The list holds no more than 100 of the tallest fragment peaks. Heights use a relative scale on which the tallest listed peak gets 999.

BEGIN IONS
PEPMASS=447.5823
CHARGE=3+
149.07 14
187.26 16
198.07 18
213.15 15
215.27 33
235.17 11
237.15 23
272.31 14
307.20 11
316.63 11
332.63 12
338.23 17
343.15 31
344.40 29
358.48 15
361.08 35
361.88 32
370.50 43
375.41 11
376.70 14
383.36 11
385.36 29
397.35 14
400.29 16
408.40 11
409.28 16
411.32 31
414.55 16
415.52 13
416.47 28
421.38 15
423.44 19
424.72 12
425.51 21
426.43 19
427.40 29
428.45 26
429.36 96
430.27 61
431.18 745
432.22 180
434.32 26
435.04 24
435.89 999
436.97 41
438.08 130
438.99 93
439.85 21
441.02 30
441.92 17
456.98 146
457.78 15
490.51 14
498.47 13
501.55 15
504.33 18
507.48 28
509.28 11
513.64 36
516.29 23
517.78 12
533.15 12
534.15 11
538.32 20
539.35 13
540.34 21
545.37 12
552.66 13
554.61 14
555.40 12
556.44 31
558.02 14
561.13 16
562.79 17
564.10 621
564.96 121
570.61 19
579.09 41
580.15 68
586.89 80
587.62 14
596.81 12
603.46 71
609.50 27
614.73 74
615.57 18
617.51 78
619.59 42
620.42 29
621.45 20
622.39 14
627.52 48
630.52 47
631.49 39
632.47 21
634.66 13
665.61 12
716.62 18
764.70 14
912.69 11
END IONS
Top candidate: ITTLPPSFTAHR, 90%
Formula: C61H97N17O17 | Calculated monoisotopic mass: 1339.7248 Da | Mass error: +0.2 ppm | Share of listed intensity explained: 18% | Cleavages seen: 3 of 11 | From protein: 2-oxoglutarate dehydrogenase, mitochondrial (SELMODRAFT_152569, D8S4X1) | Taxon: Selaginella moellendorffii | Precursor neutral mass: 1339.725 Da | Residues whose order the peaks leave open: I1-T2, P5-R12
Interpreted peaks:
y10++	564.10
y8++	456.98
b4 or b8++	429.36
y9++	513.64
b2	215.27
b4-H2O	411.32

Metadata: Sample origin: Selaginella moellendorffii. Sample conditions: run type: fraction series; material: green tissue; extract: native protein extract, size exclusion chromatography; fraction: SEC fraction 05. The proteins underwent trypsin digestion. MS used: Orbitrap Fusion Lumos. MS2 resolution: low (0.5 m/z tolerance).